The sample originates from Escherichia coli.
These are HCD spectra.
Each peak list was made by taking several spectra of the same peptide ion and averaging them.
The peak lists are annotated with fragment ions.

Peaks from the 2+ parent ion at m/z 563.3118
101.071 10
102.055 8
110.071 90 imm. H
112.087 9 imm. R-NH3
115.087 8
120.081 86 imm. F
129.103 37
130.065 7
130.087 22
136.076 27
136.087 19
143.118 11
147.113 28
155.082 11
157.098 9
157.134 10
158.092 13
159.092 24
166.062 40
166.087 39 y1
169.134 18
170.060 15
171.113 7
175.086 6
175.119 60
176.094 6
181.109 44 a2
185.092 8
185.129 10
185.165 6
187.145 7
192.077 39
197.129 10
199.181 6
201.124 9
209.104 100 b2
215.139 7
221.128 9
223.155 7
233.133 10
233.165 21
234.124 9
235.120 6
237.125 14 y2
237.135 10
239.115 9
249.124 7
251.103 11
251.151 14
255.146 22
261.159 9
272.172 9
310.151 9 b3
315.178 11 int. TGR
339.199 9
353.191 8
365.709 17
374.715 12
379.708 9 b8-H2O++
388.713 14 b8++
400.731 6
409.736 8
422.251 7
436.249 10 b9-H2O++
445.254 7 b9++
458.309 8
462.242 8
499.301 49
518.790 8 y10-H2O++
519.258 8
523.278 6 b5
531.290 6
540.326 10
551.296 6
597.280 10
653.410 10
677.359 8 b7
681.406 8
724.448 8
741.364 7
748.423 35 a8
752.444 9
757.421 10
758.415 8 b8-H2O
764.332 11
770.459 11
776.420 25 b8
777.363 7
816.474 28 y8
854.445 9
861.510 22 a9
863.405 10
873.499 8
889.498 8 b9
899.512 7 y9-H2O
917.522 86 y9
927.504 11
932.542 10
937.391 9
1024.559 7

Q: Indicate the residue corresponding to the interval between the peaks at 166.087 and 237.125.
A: The observed gap, 71.038, agrees with the residue mass of alanine (A), 71.037.

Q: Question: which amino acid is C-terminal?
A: F (phenylalanine).

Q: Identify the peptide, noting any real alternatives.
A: AHTGRPGVIAF, probability 0.99

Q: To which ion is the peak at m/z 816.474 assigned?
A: The peak at m/z 816.474 belongs to y8, i.e. the last 8 residues (GRPGVIAF), charge 1+.